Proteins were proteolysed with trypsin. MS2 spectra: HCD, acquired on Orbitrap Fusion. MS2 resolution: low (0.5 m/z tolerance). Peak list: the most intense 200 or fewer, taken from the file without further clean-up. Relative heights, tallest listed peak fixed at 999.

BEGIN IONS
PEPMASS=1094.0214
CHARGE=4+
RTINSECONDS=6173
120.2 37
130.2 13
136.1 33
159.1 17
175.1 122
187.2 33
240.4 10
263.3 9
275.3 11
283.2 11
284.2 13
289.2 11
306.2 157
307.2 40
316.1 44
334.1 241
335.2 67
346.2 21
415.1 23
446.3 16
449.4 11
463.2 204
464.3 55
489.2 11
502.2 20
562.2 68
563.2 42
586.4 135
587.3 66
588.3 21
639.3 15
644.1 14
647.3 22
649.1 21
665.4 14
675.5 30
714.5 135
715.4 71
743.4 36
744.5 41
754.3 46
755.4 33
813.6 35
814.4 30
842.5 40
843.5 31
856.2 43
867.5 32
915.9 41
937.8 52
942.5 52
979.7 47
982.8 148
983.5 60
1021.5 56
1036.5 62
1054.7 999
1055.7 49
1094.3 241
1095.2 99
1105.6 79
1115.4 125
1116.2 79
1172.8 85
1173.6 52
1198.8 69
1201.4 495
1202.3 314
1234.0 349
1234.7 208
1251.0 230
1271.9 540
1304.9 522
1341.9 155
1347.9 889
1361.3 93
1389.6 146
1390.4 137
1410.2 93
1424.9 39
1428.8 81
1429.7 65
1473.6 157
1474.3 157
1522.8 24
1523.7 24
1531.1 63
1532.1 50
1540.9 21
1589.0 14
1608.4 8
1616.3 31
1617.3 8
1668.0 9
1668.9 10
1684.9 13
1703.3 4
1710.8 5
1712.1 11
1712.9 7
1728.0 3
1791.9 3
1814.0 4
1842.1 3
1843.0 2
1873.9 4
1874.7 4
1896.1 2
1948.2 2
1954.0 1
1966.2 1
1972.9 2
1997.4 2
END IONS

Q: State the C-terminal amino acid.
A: Lysine (K)

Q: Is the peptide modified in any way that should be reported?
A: No modifications to list.

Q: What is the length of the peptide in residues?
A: 39 residues.

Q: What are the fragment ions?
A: y8+ 942.5, y9+ +Y 1105.6, y16++ 979.7, y19++ +SAL 1115.4, y20++ +D 1172.8, y21++ +G 1201.4, y22++ +V 1251.0, y25++ +GGY 1389.6, y26++ +A 1424.9, y27++ +P 1473.6, y27+++ 982.8, y34+++ 1234.0, b2+ +FW 334.1, b3+ +E 463.2, b4+ +V 562.2, b5+ +I 675.5, b12+ 1428.8, b16++ 856.2, b2-H2O+ 316.1, b6-H2O+ 744.5, a2+ 306.2, immonium Y 136.1, b3+ isotope 464.3, b12+ isotope 1429.7

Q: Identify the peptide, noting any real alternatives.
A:
- FWEVISDEHGIDPAGGYVGDSALQLERINVYYNESSSQK [0.99]

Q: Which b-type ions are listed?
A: b2, b3, b4, b5, b12 and b16.

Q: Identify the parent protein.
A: Tubulin beta-6 chain (TUBB6, Q9BUF5), residues 20 to 58.

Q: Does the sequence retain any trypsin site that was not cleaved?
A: 1 skipped, after R27.